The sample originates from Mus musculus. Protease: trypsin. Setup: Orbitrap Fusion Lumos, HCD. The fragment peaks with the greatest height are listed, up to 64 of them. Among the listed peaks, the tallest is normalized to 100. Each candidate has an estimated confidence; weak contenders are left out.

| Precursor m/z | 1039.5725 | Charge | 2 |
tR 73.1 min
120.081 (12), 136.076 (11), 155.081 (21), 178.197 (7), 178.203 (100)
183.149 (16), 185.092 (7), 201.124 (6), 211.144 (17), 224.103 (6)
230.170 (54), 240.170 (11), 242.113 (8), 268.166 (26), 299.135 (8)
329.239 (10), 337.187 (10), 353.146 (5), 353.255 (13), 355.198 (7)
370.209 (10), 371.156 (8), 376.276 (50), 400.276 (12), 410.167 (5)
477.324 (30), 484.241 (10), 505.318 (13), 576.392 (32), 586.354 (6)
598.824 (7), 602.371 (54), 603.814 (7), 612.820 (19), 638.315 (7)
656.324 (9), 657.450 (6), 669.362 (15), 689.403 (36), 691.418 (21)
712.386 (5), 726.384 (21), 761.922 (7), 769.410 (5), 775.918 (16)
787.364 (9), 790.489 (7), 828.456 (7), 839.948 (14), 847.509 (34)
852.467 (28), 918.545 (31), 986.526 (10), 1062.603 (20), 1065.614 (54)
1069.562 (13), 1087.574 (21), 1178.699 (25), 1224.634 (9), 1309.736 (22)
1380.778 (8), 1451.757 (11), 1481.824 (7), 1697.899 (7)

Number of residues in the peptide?
18 residues in total.

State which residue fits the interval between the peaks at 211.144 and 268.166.
Observed 57.022, residue mass 57.021, matched to glycine (G).

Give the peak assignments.
376.276  y1
477.324  y2
576.392  y3
691.418  y4
790.489  y5
847.509  y6
918.545  y7
1065.614  y8
1178.699  y9
1309.736  y10
1380.778  y11
1481.824  y12
1697.899  y14
211.144  b2
268.166  b3
769.410  b8
183.149  a2
240.170  a3
355.198  internal-PGIS
484.241  internal-PGISE
120.081  immonium F
230.170  cleaved tag

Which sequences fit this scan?
  LPGISETAMIFAGVDVTK(tmt) | 99%